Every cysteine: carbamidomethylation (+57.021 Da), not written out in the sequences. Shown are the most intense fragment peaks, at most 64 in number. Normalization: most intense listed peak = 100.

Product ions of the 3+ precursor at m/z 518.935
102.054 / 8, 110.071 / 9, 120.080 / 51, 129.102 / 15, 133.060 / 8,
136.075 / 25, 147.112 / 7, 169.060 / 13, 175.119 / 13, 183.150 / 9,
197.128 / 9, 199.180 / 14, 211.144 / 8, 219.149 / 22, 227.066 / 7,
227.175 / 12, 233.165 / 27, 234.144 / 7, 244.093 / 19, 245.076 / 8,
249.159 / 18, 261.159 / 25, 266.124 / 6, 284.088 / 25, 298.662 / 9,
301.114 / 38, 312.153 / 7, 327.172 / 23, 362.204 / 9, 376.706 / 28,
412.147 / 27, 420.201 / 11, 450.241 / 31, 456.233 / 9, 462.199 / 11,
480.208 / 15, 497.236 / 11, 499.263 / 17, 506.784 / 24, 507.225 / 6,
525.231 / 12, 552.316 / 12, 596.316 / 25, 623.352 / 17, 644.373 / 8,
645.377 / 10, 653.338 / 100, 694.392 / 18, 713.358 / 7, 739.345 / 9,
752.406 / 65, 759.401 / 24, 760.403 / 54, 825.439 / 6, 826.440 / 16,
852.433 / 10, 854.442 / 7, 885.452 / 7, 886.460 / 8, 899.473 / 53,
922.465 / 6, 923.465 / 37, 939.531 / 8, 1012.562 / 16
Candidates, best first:
#1 EGDQILFVGPHQSK: 99%
Modifications: none
Chemical formula: C69H107N19O22
Backbone bonds with an ion: 9 of 13
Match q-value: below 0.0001
From protein: Polyadenylate-binding protein (TGME49_224850, S8GEW7)
Position in protein: 350-363
Species: Toxoplasma gondii
Measured neutral mass: 1553.783 Da
Stretches of unproven order: E1-I5
Fragment ions:
102.05,a1
110.07,immonium H
120.08,immonium F
129.10,y1-H2O
147.11,y1
169.06,b2-H2O
199.18,int(IL-CO)
227.18,int(IL)
233.17,int(LF-CO)
234.14,y2
244.09,int(DQ)
261.16,int(LF)
266.12,int(HQ)
284.09,b3-H2O
298.66,y5++
301.11,int(GDQ)
327.17,y6++
362.20,y3
376.71,y7++
412.15,b4-H2O
420.20,int(GPHQ)
450.24,y8++
499.26,y4
506.78,y9++
525.23,b5-H2O
596.32,y5
653.34,y6
752.41,y7
899.47,y8
1012.56,y9

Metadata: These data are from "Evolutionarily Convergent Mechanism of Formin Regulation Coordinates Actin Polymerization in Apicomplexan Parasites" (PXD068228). Organism of origin: Toxoplasma gondii ME49. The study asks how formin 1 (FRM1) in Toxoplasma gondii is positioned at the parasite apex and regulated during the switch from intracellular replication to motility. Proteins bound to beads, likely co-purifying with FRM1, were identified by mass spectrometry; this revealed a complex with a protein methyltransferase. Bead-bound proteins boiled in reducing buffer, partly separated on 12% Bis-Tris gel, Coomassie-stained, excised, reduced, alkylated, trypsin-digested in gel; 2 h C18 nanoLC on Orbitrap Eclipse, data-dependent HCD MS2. Sample details: strain: ME49; extract: in-gel tryptic digest. Proteins were digested with trypsin. The instrument was Orbitrap Eclipse.